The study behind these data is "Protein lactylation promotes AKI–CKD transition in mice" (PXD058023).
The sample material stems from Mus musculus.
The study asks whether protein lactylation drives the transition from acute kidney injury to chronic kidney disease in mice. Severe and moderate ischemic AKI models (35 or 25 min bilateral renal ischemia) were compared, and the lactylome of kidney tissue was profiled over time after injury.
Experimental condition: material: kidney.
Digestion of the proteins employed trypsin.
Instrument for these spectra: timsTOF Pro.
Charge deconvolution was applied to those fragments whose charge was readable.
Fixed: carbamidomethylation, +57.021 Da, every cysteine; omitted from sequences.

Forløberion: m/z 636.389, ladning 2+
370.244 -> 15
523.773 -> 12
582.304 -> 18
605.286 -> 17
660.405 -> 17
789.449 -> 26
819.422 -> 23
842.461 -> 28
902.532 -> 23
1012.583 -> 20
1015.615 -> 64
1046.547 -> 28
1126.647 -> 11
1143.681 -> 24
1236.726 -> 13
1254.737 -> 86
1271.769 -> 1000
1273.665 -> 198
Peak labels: 370.244 is b3 | 660.405 is y4 | 789.449 is y5 | 902.532 is y6 | 1012.583 is b7 | 1015.615 is y7 | 1126.647 is y8-NH3 | 1143.681 is y8 | 1271.769 is precursor
Proposed peptide: KQLLEK[+86.0368]WLK
Match confidence: weak
Measured neutral mass: 1270.763 Da